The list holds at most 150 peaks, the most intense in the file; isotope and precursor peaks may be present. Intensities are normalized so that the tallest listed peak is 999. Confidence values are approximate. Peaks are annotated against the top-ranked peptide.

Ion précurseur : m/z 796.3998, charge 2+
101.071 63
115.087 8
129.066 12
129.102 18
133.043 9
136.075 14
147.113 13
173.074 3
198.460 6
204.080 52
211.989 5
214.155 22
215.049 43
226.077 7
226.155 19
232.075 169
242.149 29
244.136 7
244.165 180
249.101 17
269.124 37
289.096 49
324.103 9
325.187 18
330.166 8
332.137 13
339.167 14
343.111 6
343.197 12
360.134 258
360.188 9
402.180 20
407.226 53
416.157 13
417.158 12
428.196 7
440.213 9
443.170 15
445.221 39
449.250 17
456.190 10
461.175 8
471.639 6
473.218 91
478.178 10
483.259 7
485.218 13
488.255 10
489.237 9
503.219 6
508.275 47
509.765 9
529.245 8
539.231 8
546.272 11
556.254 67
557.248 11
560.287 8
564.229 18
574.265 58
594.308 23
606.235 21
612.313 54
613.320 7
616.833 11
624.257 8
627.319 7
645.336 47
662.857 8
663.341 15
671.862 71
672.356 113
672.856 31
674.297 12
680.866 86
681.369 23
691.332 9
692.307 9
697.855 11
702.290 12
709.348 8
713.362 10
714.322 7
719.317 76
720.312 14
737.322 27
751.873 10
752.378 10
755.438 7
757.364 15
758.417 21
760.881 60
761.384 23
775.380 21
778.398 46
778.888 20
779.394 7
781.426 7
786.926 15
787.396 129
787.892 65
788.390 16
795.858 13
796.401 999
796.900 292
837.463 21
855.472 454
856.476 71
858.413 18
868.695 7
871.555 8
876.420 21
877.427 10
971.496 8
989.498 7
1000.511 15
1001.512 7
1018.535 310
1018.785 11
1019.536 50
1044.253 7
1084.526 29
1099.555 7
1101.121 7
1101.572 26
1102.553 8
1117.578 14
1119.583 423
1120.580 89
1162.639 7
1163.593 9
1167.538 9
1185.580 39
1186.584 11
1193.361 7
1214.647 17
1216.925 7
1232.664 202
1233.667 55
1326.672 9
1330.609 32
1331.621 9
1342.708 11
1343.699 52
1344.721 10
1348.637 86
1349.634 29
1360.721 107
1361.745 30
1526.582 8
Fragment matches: 147.113: y1, 244.165: y2, 407.226: y3, 508.275: y4, 645.336: y5, 758.417: y6, 855.472: y7, 1018.535: y8, 509.765: y8(2+), 1119.583: y9, 1232.664: y10, 616.833: y10(2+), 1360.721: y11, 680.866: y11(2+), 760.881: y12(2+), 232.075: b2, 360.134: b3, 473.218: b4, 574.265: b5, 737.322: b6, 1084.526: b9, 1185.580: b10, 1348.637: b11, 129.102: y1-H2O, 226.155: y2-H2O, 627.319: y5-H2O, 837.463: y7-H2O, 1101.572: y9-H2O, 1102.553: y9-NH3, 1214.647: y10-H2O, 1342.708: y11-H2O, 1343.699: y11-NH3, 671.862: y11-H2O(2+), 672.356: y11-NH3(2+), 751.873: y12-H2O(2+), 343.111: b3-NH3, 456.190: b4-NH3, 556.254: b5-H2O, 719.317: b6-H2O, 1330.609: b11-H2O, 204.080: a2, 332.137: a3, 445.221: a4, 546.272: a5, 787.396: prec-H2O(2+), 796.401: prec(2+), 214.155: internal QL-CO, 242.149: internal QL, 289.096: internal C[+57.0215]Q, 325.187: internal QLT-H2O, 343.197: internal QLT, 402.180: internal C[+57.0215]QL, 449.250: internal PLHT, 612.313: internal PLHTY, 101.071: immonium Q, 133.043: immonium C(cam), 136.075: immonium Y, 613.320: internal PLHTY+i, 672.856: y11-NH3(2+)+i, 681.369: y11(2+)+i, 752.378: y12-H2O(2+)+i, 761.384: y12(2+)+i, 787.892: prec-H2O(2+)+i, 788.390: prec-H2O(2+)+2i, 796.900: prec(2+)+i, 856.476: y7+i, 1019.536: y8+i, 1120.580: y9+i, 1186.584: b10+i, 1233.667: y10+i, 1331.621: b11-H2O+i, 1349.634: b11+i
Proposed peptides:
#1 AC[+57.0215]QLTYPLHTYPK, 0.99
Elemental formula: C73H110N18O20S | Monoisotopic mass: 1590.7864 Da | Mass error: -0.9 ppm | Explained intensity: 86% | Order not shown by the fragments: none

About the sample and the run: Conditions of this sample: run type: standard. Precursors were fragmented using HCD. The peptides are synthetic standards.